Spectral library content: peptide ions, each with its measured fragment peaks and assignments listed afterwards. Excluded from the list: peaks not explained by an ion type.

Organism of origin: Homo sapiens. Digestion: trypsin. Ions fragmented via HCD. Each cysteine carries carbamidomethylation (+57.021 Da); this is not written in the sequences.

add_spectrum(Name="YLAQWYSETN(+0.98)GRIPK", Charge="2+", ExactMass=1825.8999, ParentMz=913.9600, mzs=[136.0760,200.1036,244.1669,249.1606,277.1556,348.1912,476.2483,570.3734,685.3989,786.4466,1002.5226,1147.5730,1165.5857,1351.6705,1550.7585], intensities=[1000,256,327,414,452,166,194,683,212,197,558,88,605,316,153], label=["imm Y","internal AQ","y2","a2","b2","b3","b4","y5","y6","y7","y9","y10-H2O","y10","y11","y13"])
Assignment confidence: 99%